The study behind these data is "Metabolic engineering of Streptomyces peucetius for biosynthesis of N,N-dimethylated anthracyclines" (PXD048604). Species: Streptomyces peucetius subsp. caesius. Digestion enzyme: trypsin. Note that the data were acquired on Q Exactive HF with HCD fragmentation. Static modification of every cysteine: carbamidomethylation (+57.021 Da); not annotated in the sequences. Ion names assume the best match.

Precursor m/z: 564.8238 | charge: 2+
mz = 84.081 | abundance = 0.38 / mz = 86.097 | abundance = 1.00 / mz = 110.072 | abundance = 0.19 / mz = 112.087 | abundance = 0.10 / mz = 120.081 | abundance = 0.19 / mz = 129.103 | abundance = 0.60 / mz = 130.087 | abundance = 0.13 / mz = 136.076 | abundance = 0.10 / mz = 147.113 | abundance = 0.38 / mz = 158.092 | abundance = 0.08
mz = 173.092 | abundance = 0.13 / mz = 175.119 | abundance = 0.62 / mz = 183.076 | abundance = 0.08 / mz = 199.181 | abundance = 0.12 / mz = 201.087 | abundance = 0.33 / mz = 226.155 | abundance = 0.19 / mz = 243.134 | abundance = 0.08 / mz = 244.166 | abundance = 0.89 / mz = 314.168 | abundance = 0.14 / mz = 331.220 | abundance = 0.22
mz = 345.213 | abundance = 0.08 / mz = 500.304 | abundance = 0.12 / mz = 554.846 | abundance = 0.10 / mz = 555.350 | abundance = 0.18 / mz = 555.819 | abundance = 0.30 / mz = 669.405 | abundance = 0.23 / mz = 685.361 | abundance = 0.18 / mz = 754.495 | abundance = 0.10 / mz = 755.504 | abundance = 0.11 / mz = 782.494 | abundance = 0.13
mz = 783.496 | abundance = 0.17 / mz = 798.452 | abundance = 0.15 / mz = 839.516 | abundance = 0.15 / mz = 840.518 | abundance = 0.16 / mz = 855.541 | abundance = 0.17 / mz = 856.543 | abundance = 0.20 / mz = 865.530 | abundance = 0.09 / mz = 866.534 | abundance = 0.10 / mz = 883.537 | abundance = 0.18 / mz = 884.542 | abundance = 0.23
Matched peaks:
mz,ion
175.12,y1
331.22,y2
500.30,y8^2+
201.09,b2
314.17,b3
158.09,y1-NH3
685.36,y5-NH3
798.45,y6-NH3
183.08,b2-H2O
173.09,a2
555.82,prec-H2O^2+
86.10,L/I immonium
112.09,R-NH3 immonium
ID: EAILELERR (0.99)
Modifications: none | Formula: C48H85N15O16 | Theoretical neutral mass: 1127.6299 Da | Bond coverage: 5 of 8 | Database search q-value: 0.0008 | From protein: SPFH domain-containing protein (OGH68_19890, A0ABY6I940) | Protein positions: 235-243 | Neutral mass: 1127.633 Da
Apparently also in the isolation window: SRALGIALTPK (2+, m/z 563.85): y1 147.11, y2 244.17, y3 345.21, b7 669.41, b8 782.49, b9 883.54